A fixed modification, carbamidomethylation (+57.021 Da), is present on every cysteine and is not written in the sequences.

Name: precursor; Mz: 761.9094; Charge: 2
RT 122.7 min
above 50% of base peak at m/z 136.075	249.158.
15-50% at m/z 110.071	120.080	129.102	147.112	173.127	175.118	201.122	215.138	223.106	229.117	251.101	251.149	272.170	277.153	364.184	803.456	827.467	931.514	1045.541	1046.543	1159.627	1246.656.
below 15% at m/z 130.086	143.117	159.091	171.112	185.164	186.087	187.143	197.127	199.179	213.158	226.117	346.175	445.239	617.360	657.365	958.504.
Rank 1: YLSLDQSVIELSR
Confidence: 99%
Alternative assignments: nothing close
PTMs: none
Monoisotopic mass: 1521.8039 Da
Error: +0.2 ppm
Backbone bonds with an ion: 7 of 12
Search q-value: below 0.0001
Protein match: Conserved oligomeric Golgi complex subunit 4 (COG4, A0A671UC72)
Neutral mass: 1521.804 Da
Fragment matches: 175.118 is y1; 617.360 is y5; 803.456 is y7; 931.514 is y8; 1046.543 is y9; 1159.627 is y10; 1246.656 is y11; 277.153 is b2; 364.184 is b3; 346.175 is b3-H2O; 249.158 is a2; 173.127 is int LS-CO; 185.164 is int VI-CO; 201.122 is int LS; 213.158 is int VI; 229.117 is int LD; 136.075 is imm Y

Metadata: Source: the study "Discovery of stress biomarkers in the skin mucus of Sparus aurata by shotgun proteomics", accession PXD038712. The sample originates from Sparus aurata. Skin mucus diluted, solubilised with DTT/EDTA buffer, cleaned up with a 2D clean-up kit, SP3 preparation, trypsin/LysC digestion; nanoLC C18 (50 cm) on Q Exactive, positive DDA top-10 HCD. Experimental condition: material: skin mucus; treatment: hypoxia. The protease used was trypsin. Note that the instrument was Q Exactive.